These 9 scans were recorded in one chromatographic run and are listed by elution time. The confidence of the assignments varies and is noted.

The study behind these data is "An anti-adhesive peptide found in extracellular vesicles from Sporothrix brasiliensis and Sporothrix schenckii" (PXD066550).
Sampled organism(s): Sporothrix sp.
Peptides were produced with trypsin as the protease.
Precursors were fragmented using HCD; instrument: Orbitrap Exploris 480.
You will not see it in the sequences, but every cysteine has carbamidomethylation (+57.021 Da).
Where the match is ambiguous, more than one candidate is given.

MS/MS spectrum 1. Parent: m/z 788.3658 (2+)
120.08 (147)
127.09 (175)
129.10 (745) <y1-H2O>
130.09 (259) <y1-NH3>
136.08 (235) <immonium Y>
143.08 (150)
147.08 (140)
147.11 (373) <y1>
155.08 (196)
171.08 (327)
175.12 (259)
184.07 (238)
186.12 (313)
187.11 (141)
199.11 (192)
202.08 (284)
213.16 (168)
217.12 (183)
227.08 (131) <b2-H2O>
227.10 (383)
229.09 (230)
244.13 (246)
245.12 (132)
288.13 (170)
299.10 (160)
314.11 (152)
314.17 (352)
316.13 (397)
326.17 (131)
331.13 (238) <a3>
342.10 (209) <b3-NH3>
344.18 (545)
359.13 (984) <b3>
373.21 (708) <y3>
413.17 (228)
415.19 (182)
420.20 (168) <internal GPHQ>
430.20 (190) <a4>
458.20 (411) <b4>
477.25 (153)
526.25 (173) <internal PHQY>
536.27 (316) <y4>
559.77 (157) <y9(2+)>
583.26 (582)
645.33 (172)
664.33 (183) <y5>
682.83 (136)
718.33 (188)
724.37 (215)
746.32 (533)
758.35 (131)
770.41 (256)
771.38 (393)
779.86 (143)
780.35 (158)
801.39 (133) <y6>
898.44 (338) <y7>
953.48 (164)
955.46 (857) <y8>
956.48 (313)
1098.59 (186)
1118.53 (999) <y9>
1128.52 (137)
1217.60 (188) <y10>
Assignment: (carb)-SNNVYGPHQYPEK
Probability correct: 0.85
Formula: C69H98N20O23; Error: +3.6 ppm

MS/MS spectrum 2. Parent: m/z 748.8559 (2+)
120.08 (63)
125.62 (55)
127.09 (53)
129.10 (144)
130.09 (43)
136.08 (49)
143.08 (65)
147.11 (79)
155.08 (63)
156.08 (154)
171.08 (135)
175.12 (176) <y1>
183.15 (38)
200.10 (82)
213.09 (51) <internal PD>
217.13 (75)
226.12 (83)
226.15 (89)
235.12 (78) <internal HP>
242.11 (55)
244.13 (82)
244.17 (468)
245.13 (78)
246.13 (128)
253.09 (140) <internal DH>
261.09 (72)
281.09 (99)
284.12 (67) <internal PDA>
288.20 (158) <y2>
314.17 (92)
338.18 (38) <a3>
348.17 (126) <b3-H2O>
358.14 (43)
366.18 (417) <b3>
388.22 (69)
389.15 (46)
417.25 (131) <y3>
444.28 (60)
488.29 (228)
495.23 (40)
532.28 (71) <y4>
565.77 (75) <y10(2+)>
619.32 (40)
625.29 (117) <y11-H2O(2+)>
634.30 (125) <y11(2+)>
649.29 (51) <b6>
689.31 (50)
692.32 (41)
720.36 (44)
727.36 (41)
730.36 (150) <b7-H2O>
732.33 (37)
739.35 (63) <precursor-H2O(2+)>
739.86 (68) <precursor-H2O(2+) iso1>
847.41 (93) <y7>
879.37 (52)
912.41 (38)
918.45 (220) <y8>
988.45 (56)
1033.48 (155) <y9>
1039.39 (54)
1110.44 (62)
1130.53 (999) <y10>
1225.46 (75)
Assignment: IDHPDAVSEDELR via the M+1 peak
Probability correct: 0.99
Formula: C62H98N18O25

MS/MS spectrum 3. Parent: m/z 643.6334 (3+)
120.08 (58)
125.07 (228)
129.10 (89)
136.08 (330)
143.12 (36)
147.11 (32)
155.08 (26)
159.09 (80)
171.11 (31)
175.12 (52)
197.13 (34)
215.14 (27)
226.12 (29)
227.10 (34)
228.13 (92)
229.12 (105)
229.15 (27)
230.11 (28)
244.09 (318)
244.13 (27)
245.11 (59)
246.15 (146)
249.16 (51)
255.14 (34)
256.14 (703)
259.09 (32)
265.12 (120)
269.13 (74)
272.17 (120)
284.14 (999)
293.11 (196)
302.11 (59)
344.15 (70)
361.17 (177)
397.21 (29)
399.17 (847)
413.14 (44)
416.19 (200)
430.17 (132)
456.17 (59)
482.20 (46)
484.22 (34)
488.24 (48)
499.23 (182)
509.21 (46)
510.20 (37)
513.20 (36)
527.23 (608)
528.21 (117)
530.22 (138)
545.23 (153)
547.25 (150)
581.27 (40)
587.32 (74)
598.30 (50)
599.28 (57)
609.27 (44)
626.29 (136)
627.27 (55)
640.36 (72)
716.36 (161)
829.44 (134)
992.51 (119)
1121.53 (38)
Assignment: no confident match

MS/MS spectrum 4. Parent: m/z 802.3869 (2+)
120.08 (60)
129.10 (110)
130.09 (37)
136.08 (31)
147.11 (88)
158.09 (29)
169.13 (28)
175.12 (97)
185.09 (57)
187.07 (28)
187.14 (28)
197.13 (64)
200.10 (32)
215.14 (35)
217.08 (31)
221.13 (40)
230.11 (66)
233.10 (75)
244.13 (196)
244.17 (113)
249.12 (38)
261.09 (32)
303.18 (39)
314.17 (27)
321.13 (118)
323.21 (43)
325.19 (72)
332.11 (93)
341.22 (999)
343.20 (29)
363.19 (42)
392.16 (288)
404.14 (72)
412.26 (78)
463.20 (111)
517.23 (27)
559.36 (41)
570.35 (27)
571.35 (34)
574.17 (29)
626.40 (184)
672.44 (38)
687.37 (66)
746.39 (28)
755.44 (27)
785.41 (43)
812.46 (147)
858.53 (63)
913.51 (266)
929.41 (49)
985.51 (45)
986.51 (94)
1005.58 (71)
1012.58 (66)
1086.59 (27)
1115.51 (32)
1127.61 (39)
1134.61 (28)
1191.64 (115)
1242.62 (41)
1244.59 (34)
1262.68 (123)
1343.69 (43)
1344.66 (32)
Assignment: none found

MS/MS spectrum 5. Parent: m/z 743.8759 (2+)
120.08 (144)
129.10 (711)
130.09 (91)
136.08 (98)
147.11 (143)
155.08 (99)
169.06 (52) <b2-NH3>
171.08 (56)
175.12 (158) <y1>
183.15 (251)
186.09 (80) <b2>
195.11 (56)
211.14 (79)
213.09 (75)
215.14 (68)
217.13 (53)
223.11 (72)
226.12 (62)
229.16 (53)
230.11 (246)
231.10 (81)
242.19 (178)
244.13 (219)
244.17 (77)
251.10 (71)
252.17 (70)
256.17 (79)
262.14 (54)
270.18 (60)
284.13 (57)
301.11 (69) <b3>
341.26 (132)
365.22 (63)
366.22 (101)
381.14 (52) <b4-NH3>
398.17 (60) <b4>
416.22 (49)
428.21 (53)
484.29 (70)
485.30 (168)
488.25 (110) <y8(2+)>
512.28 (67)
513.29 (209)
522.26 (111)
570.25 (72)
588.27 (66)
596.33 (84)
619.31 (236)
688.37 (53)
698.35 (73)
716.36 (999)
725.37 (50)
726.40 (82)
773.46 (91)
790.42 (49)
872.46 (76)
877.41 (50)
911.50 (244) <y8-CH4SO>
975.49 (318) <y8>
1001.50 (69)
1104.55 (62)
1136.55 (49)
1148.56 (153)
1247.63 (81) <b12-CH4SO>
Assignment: GQDPIPLDTM(ox)NLR via the M+1 peak
Probability correct: 0.65

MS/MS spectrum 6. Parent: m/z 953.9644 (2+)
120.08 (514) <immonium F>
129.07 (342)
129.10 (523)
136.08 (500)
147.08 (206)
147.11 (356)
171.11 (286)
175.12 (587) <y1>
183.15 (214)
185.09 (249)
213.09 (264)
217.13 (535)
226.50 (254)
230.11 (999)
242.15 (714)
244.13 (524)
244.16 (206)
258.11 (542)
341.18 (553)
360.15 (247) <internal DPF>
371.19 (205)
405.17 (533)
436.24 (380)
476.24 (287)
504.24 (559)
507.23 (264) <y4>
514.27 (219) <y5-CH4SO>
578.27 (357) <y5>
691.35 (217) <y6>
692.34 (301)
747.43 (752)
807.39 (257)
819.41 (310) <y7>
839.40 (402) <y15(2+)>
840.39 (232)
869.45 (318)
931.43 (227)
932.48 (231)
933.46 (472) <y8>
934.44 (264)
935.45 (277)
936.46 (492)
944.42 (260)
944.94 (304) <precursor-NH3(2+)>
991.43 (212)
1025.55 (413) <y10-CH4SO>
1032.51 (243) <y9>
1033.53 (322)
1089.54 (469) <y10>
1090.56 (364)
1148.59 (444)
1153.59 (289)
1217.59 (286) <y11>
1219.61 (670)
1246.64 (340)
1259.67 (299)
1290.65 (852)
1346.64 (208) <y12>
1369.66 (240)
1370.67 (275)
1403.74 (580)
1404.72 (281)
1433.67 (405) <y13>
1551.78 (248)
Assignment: IDPFSEQGVNQLAQM(ox)GR via the M+1 peak
Probability correct: 0.99
Formula: C80H128N24O28S

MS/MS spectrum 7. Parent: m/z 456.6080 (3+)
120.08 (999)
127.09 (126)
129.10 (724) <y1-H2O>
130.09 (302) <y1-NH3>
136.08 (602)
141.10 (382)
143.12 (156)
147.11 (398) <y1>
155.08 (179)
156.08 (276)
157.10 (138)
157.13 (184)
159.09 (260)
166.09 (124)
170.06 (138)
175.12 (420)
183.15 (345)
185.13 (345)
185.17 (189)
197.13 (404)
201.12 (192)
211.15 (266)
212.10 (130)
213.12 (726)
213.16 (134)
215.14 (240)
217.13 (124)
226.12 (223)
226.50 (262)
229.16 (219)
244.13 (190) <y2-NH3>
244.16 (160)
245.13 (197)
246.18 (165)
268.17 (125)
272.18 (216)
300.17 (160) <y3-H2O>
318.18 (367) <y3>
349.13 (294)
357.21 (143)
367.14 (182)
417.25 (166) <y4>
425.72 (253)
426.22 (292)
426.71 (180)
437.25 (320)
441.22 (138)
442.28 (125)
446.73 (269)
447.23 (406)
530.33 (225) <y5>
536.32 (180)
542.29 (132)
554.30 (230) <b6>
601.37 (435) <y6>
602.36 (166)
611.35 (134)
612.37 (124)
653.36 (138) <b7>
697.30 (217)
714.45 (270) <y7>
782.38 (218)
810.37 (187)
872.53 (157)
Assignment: QASPGIVIALVGNK via the M+1 peak
Probability correct: 0.99
Formula: C61H107N17O18

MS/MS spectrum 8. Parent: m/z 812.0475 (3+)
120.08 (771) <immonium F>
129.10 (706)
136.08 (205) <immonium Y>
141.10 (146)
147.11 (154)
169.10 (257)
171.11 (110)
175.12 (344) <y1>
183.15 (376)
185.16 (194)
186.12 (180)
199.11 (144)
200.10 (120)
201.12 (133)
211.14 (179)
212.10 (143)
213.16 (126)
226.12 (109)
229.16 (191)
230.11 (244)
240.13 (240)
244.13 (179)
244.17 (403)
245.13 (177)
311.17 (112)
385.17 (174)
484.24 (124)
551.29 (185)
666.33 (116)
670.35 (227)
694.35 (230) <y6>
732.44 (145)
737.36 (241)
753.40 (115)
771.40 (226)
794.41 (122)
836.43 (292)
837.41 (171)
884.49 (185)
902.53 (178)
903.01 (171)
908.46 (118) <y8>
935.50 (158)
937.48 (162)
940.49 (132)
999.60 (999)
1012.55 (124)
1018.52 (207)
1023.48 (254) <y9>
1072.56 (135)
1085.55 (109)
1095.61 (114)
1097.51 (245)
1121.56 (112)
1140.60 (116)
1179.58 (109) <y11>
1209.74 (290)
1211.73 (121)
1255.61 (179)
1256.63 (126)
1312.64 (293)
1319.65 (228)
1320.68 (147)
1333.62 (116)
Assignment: KYLECSSLSGEGVDDVFEAATR via the M+1 peak
Probability correct: 0.60

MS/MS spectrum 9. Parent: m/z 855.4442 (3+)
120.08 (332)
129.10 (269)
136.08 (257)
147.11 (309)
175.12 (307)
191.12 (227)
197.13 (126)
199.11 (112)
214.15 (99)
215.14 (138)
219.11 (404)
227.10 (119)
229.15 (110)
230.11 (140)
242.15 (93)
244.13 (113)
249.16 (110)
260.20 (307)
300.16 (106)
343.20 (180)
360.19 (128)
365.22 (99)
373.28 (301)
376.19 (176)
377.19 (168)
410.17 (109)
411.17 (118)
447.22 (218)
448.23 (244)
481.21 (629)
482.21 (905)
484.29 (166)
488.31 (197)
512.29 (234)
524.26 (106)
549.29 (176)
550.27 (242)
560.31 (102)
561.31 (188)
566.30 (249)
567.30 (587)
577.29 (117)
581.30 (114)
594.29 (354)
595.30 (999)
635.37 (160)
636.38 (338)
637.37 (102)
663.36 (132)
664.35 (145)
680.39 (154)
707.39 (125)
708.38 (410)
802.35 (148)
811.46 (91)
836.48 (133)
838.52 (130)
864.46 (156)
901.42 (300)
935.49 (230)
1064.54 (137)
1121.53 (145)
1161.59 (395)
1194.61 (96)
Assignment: not identified